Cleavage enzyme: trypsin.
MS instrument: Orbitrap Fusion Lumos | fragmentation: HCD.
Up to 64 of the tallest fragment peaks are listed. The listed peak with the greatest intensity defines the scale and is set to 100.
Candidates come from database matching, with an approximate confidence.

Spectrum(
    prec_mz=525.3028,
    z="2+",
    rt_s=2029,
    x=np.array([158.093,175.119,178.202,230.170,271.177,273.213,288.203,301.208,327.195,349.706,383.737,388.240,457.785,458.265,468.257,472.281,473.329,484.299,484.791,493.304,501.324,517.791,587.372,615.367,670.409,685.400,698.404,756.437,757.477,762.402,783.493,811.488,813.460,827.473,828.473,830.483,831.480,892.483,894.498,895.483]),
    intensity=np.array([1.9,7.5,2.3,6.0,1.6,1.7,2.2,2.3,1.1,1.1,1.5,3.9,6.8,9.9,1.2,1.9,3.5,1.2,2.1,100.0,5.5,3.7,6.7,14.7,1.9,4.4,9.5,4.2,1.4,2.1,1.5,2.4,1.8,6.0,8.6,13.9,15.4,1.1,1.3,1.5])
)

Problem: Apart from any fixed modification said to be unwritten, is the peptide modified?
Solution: Yes, the peptide is modified: a TMT 6/10/11-plex tag on the N-terminus and oxidation on M5.

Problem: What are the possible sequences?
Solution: (tmt)-ASINM(ox)LR 99%

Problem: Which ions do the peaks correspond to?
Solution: 493.304 -> precursor-CH4SO^2+; 615.367 -> b4; 698.404 -> b5-CH4SO; 175.119 -> y1; 587.372 -> a4; 230.170 -> cleaved tag; 501.324 -> b3; 685.400 -> y6-CH4SO; 388.240 -> b2; 473.329 -> a3; 811.488 -> b6-CH4SO; 301.208 -> b1; 288.203 -> y2; 762.402 -> b5; 158.093 -> y1-NH3; 273.213 -> a1; 271.177 -> y2-NH3

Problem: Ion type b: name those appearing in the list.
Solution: b1, b2, b3, b4 and b5.

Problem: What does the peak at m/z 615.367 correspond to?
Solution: m/z 615.367: b4, the first 4 residues (ASIN), charge 1+.

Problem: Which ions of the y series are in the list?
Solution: y1 and y2.

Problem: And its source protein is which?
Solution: Large ribosomal subunit protein uL30 (Rpl7, P14148), residues 150 to 156.